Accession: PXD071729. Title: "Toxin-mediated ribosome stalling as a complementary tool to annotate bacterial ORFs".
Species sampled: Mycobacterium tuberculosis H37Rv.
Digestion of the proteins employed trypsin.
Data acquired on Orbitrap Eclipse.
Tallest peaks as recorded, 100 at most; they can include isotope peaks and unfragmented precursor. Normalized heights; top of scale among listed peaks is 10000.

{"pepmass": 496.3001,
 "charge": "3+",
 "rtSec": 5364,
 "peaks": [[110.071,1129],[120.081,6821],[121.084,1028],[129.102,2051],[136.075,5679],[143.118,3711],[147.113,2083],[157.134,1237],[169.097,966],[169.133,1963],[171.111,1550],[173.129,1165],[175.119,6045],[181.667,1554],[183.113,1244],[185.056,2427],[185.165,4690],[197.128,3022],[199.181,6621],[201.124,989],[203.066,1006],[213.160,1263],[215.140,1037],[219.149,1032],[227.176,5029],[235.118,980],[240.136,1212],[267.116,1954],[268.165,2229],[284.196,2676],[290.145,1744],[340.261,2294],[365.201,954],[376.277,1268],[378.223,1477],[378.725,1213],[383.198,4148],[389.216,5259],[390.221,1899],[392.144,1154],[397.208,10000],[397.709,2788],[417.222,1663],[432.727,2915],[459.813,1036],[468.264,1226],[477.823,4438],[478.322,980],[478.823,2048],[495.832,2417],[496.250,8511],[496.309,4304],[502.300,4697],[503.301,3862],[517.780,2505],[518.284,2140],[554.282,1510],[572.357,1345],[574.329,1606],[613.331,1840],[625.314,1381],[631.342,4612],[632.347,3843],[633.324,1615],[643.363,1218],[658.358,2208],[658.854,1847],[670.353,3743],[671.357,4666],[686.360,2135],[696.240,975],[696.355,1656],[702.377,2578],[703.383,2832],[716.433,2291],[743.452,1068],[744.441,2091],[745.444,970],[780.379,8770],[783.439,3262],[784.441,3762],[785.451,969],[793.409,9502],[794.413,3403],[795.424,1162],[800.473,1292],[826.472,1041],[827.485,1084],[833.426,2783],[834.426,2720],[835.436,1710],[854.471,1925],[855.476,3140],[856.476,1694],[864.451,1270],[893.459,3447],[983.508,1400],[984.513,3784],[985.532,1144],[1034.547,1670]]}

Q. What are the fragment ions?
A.
immonium H 110.071
y1 175.119
a2 199.181
b2 227.176
int APA 240.136
int ILG 284.196
b3 340.261
y8++ 397.208
y8++ isotope 397.709
y4 417.222
y9++ 432.727
y11++ 517.780
y11++ isotope 518.284
y5 554.282
y6 625.314
y7 696.355
y8 793.409
y8 isotope 794.413
y9 864.451
y11 1034.547

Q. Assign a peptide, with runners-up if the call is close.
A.
* LLILGLAPAAHGANR (almost certain, 99%)
Probable co-eluting peptide: GIVRDELAEIVDR (3+, m/z 495.61): b2 171.111, y2 290.145, y3 389.216, y4 502.300, y5 631.342, b6 670.353, y6 702.377, b7 783.439, b8 854.471